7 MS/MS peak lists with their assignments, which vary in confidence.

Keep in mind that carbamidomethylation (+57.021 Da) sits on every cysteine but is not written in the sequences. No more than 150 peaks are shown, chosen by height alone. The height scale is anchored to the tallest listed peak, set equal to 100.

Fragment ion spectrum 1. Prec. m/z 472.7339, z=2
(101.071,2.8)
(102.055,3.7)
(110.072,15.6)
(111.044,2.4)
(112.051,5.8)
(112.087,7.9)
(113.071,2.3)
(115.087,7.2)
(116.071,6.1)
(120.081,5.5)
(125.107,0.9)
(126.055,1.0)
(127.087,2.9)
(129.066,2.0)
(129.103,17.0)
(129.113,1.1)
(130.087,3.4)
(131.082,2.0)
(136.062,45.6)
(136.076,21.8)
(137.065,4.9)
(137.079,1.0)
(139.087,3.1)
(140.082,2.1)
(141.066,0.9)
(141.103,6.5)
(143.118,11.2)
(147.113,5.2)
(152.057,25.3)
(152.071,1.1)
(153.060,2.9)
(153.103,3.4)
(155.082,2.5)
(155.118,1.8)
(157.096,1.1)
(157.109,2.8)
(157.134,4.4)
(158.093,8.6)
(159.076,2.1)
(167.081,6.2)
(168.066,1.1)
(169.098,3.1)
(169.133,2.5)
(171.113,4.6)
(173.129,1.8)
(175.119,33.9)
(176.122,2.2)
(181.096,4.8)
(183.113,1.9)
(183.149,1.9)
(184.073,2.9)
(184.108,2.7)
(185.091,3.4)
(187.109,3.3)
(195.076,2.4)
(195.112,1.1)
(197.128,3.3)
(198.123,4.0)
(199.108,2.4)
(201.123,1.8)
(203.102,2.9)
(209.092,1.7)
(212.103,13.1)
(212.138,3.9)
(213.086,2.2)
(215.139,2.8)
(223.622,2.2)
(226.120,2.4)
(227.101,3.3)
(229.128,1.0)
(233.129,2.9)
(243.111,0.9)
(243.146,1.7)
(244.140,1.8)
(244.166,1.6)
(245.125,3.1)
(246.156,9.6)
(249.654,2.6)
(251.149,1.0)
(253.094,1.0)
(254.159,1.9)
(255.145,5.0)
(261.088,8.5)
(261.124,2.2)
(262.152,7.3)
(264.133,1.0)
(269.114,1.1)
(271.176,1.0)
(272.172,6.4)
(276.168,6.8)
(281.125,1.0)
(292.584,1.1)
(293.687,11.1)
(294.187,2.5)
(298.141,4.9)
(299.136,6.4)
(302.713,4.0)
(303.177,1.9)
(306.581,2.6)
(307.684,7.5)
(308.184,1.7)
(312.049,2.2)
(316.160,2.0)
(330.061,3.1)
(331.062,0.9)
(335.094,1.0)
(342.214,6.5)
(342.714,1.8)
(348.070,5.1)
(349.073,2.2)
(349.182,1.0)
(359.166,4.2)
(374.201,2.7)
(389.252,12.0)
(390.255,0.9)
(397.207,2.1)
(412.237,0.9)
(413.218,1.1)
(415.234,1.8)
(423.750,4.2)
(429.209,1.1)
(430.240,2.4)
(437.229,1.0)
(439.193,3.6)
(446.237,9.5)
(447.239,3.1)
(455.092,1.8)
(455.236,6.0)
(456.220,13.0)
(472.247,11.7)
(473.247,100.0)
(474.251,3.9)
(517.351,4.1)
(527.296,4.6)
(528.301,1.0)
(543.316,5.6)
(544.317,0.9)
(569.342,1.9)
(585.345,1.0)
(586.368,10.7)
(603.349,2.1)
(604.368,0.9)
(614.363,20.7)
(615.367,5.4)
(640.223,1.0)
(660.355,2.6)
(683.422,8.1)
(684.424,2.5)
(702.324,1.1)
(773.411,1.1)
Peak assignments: y_1 +R 175.119 | y_2 +T 276.168 | y_3 +I 389.252 | y_4 +K 517.351 | b_2 +YP 261.124 | y_1-H2O 157.109 | y_1-NH3 158.093 | y_5-H3PO4 586.368 | y_5-H3PO4++ 293.687 | y_6-H3PO4 683.422 | y_6-H3PO4++ 342.214 | b_2-H2O 243.111 | a_2 233.129 | p-H3PO4++ 423.750 | R-NH3 immonium 112.087 | R immonium 129.113 | Y immonium 136.076 | Y immonium 13C 137.079 | y_1 13C 176.122 | y_5-H3PO4++ 13C 294.187 | y_6-H3PO4++ 13C 342.714 | y_3 13C 390.255 | y_6-H3PO4 13C 684.424
Rank 1: YPS(+79.97)KITR [0.99]

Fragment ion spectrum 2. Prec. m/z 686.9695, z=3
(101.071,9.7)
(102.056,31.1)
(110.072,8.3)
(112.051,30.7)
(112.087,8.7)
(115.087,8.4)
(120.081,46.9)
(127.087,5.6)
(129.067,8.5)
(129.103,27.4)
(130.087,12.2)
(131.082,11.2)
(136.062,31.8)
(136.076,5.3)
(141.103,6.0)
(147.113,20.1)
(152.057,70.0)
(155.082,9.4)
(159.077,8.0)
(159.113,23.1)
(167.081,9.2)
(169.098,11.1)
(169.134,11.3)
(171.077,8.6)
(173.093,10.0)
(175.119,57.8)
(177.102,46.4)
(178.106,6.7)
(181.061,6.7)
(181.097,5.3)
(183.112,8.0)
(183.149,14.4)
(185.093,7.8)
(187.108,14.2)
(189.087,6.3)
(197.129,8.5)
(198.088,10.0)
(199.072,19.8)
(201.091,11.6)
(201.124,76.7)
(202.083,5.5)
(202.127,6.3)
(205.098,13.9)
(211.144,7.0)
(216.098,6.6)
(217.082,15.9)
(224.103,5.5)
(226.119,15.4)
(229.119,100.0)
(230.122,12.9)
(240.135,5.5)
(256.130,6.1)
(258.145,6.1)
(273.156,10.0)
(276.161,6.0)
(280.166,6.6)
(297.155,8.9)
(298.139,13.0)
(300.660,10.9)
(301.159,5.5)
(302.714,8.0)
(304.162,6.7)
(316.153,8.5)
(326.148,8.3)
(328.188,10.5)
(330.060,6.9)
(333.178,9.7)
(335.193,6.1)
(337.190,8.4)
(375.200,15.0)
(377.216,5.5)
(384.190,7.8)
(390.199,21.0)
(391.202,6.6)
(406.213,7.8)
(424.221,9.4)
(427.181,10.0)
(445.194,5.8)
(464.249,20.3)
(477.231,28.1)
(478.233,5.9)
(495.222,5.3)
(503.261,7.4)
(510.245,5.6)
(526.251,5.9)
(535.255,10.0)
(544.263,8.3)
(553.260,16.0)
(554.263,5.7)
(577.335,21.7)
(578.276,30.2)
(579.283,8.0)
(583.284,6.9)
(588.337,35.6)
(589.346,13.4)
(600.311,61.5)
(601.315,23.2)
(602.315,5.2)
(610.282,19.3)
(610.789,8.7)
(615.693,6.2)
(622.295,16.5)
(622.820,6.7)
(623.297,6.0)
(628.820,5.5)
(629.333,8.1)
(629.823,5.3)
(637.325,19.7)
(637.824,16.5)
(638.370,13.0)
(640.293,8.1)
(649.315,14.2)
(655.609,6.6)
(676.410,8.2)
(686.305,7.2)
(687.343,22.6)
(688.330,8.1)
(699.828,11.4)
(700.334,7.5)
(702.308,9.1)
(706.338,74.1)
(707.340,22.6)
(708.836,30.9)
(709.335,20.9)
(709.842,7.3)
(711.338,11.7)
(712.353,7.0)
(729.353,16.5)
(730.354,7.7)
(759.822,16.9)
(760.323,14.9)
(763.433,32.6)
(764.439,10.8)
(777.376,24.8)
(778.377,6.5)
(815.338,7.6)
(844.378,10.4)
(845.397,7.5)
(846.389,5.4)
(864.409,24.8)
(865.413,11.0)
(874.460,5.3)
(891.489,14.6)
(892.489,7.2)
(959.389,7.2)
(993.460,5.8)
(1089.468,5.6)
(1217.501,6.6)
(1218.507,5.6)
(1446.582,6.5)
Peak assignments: no ion series assigned
Rank 1: no reliable match

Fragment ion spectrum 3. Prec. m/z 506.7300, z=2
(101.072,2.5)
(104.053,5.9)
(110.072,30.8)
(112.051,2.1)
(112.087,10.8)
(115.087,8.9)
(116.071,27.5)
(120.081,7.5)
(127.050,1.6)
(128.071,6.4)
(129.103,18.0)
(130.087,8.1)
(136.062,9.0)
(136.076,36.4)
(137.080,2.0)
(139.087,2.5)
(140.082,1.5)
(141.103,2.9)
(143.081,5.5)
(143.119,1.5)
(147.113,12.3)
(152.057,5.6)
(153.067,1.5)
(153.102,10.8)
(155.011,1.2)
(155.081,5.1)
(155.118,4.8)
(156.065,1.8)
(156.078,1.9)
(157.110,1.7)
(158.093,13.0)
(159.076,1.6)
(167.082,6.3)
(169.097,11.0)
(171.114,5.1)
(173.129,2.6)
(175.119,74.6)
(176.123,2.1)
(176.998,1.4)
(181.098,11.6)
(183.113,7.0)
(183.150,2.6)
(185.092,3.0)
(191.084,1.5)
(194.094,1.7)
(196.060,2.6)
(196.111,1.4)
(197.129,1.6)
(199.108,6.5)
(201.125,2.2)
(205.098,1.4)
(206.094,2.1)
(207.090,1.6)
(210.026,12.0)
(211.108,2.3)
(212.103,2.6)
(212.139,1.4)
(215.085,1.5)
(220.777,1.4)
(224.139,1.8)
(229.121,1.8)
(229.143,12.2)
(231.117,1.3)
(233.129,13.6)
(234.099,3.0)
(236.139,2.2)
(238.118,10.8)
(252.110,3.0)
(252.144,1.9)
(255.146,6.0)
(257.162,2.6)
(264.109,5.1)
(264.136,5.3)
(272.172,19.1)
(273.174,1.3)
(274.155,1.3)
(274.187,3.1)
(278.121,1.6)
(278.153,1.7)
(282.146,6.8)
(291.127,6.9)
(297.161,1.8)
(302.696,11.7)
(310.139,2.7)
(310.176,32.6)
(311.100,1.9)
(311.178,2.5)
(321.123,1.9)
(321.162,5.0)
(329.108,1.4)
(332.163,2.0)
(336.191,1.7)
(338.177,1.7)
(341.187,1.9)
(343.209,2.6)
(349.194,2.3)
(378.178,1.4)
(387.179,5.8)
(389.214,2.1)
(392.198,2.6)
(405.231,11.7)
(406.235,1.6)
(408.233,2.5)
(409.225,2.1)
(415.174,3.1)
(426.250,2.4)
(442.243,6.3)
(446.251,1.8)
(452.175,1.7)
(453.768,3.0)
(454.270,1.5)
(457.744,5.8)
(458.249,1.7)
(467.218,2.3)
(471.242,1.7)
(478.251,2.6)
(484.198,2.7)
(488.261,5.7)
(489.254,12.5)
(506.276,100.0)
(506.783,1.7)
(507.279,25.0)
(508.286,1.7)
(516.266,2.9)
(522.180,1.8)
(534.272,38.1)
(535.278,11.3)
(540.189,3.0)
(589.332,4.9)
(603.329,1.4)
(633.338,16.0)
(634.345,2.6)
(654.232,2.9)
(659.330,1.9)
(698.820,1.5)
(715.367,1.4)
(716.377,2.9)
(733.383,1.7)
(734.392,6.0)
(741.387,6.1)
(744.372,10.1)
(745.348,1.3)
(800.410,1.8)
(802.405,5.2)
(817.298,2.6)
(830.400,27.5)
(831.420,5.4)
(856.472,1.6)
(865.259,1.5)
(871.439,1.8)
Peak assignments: y_1 +R 175.119 | y_2 +V 274.187 | y_3 +M 405.231 | y_4 +E 534.272 | y_5 +V 633.338 | y_6 +T 734.392 | y_7 +P 831.420 | y_1-H2O 157.110 | y_1-NH3 158.093 | y_2-NH3 257.162 | y_4-H2O 516.266 | y_6-H2O 716.377 | b_2-H3PO4 181.098 | b_3-H3PO4 282.146 | p-H3PO4++ 457.744 | M immonium 104.053 | R-NH3 immonium 112.087 | y_1 13C 176.123 | y_3 13C 406.235 | p-H3PO4++ 13C 458.249 | y_4 13C 535.278 | y_5 13C 634.345
Rank 1: T(+79.97)PTVEMVR [0.99]

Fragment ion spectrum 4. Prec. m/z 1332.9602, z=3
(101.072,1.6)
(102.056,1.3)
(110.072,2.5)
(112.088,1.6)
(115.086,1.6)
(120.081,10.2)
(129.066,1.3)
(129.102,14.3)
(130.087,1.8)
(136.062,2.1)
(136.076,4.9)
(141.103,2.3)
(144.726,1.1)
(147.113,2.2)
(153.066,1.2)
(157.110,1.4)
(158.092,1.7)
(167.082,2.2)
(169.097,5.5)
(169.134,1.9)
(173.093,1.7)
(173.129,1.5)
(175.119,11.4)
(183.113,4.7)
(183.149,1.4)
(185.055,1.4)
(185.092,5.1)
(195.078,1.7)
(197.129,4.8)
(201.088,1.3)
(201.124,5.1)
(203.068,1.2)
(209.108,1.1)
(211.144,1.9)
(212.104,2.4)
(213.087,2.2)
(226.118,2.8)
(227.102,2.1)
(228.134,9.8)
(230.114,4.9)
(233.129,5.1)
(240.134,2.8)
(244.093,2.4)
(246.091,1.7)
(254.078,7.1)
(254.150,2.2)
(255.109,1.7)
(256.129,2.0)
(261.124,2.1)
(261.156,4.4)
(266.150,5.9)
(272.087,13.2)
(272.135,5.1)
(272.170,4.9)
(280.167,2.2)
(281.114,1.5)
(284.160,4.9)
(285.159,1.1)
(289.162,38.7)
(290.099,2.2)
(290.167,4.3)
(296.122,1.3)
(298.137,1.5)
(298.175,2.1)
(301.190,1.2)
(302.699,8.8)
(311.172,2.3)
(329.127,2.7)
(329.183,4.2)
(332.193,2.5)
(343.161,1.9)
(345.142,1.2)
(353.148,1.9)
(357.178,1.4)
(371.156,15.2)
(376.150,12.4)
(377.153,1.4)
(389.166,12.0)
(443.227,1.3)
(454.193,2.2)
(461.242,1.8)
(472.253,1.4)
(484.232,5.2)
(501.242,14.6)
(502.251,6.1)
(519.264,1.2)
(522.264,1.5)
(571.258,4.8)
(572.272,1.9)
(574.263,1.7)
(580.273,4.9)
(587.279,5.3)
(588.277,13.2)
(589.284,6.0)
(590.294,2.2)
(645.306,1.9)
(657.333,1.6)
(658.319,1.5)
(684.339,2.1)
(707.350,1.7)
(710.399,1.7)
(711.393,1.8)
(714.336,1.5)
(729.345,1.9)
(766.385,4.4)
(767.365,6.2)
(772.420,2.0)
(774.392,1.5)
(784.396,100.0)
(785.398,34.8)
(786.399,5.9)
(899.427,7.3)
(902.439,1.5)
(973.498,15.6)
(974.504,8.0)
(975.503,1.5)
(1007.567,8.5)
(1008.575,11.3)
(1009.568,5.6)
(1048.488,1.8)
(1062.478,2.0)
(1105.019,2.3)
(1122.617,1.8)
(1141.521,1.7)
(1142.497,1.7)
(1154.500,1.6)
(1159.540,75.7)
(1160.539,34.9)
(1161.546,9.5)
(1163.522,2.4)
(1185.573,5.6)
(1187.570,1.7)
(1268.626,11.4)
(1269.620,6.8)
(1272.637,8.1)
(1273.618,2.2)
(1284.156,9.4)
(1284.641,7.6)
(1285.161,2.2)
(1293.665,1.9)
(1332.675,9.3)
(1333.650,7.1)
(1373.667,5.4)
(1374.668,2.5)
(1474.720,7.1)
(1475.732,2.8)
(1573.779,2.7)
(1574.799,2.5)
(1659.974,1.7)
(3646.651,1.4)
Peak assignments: no ion series assigned
Rank 1: not identified

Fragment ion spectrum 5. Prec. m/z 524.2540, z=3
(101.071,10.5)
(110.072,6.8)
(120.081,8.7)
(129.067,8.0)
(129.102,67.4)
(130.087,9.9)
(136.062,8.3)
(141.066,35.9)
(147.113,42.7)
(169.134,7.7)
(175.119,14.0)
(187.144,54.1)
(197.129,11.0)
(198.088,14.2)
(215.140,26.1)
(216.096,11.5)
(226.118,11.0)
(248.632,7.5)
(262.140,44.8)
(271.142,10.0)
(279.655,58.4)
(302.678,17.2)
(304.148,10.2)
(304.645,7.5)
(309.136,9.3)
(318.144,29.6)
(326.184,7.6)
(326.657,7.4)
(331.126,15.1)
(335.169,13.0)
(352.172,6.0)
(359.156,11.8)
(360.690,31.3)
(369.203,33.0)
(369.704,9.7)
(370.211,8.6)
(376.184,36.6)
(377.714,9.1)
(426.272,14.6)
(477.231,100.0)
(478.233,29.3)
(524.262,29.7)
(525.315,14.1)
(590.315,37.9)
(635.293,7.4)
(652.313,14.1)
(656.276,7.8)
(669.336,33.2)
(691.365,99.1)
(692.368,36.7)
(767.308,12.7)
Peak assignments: y_1 +K 147.113 | y_2 +D 262.140 | y_3 +N 376.184 | y_4 +T 477.231 | y_5 +I 590.315 | y_6 +T 691.365 | b_7 767.308 | y_1-H2O 129.102 | y_1-NH3 130.087 | y_3-NH3 359.156 | b_2-H3PO4 141.066 | b_3-H3PO4 198.088 | b_4-H3PO4 326.184 | b_6-H3PO4++ 271.142 | b_7-H3PO4 669.336 | b_7-H3PO4++ 335.169 | p+++ 524.262 | int. IT-CO 187.144 | int. IT-H2O 197.129 | int. IT 215.140 | int. TN 216.096 | int. TND 331.126 | Q immonium 101.071 | y_4 13C 478.233 | y_6 13C 692.368
Rank 1: GT(+79.97)GKTNQITITNDK [0.90] / GTGKT(+79.97)NQITITNDK [0.10]
The doubt is over which residue is modified.

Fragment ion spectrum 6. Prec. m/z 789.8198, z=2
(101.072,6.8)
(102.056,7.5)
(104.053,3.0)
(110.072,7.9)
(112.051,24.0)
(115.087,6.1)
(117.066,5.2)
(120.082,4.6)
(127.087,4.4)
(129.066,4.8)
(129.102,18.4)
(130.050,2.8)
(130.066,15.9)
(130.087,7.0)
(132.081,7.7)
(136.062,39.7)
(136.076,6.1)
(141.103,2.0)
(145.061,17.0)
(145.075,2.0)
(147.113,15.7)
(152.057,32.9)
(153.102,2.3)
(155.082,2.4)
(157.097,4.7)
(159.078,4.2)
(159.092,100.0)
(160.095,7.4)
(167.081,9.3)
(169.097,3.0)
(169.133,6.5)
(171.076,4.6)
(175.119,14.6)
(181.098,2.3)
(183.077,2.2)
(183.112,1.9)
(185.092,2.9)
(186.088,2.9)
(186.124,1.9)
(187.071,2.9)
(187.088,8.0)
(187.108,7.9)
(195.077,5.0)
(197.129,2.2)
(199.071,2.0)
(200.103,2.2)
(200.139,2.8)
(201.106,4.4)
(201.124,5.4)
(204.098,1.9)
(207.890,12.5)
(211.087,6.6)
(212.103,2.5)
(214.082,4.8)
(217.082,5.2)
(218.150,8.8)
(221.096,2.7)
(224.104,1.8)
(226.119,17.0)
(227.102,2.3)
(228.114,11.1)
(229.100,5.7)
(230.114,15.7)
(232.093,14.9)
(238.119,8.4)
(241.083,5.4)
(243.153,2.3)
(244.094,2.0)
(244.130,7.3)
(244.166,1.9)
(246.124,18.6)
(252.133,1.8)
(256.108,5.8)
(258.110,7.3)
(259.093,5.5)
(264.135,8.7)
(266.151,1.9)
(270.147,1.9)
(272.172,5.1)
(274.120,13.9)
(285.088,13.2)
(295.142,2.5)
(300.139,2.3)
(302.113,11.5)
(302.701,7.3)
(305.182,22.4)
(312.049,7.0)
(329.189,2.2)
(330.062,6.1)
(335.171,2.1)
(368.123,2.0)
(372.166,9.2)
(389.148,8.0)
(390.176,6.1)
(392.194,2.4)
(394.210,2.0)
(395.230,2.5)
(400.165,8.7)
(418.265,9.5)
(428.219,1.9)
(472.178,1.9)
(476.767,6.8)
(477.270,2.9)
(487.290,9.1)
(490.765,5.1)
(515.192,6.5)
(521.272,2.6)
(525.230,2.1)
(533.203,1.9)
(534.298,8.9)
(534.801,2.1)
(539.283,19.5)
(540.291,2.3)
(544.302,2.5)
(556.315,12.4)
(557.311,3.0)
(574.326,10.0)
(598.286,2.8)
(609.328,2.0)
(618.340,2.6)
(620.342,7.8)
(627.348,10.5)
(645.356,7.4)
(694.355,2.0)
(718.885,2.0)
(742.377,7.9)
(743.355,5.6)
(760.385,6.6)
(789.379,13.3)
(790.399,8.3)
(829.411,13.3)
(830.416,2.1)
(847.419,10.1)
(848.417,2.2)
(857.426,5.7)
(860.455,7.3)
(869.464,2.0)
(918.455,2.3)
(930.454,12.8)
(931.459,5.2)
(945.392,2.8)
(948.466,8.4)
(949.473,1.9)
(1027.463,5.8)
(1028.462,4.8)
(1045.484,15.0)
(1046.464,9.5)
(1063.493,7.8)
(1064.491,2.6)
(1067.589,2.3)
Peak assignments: y_1 +K 147.113 | y_2 +A 218.150 | y_3 +S 305.182 | y_4 +L 418.265 | y_7++ +ASS(+79.97) 372.166 | y_9 +SD 945.392 | b_2 +SG 145.061 | b_3 +S 232.093 | b_5 +WD 533.203 | y_1-H2O 129.102 | y_1-NH3 130.087 | y_2-H2O 200.139 | y_2-NH3 201.124 | y_5-H3PO4 487.290 | y_6-H3PO4 574.326 | y_7-H3PO4 645.356 | y_8-H3PO4 760.385 | y_9-H3PO4 847.419 | y_10-H3PO4 948.466 | y_11-H3PO4 1063.493 | b_3-H2O 214.082 | b_4-H2O 400.165 | b_5-H2O 515.192 | a_2 117.066 | a_3 204.098 | int. SS(+79.97)L 368.123 | int. SWD 389.148 | W immonium 159.092 | W immonium 13C 160.095 | y_9-H3PO4 13C 848.417 | y_10-H3PO4 13C 949.473 | y_11-H3PO4 13C 1064.491
Rank 1: SGSWDTSDASS(+79.97)LSAK [0.80] / SGSWDTSDAS(+79.97)SLSAK [0.15]
The doubt is over which residue is modified.

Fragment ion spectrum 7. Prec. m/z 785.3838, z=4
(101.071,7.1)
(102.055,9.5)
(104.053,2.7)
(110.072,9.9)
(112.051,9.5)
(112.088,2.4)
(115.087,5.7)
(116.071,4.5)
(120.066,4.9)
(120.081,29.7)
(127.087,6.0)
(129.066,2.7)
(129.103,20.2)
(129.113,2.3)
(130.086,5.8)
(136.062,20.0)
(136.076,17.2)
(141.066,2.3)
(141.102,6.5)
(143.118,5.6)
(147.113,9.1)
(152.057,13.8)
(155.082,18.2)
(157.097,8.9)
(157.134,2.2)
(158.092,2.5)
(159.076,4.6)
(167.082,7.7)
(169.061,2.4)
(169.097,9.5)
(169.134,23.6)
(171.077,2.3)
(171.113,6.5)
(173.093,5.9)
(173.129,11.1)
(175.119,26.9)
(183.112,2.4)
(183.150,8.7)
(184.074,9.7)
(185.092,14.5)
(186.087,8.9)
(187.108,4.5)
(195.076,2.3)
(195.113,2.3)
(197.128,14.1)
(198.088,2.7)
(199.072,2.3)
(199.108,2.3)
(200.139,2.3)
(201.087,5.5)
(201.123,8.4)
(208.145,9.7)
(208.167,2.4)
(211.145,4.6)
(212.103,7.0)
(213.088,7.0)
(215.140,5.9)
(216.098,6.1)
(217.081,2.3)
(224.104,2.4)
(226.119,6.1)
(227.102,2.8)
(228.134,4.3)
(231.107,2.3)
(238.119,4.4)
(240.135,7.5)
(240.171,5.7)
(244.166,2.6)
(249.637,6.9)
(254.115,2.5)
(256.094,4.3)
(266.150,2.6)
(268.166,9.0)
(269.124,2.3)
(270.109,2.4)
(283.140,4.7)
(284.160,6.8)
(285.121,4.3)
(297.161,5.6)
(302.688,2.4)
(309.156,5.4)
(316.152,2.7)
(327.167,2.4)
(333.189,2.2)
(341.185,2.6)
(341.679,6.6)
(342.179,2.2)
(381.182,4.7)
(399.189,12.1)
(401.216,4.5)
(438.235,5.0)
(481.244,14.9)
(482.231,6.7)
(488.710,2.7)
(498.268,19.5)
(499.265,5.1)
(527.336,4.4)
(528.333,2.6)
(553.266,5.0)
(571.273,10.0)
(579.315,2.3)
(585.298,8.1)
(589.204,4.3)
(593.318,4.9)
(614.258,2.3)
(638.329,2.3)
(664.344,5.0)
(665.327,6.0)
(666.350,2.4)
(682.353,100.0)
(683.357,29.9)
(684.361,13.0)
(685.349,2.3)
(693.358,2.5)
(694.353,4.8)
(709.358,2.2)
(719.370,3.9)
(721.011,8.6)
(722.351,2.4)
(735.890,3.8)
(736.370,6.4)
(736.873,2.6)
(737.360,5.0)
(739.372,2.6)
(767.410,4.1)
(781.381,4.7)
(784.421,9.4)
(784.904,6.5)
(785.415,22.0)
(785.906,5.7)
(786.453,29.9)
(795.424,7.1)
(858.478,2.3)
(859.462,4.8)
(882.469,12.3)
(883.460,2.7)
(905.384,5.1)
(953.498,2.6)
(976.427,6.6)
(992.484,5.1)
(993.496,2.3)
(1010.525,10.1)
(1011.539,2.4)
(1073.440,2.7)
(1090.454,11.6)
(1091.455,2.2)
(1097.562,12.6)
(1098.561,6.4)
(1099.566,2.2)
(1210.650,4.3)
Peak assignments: no ion series assigned
Rank 1: unidentified

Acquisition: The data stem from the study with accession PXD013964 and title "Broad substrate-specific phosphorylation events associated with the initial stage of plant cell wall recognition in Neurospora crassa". Organism of origin: Neurospora crassa. The mass spectrometer was Q Exactive.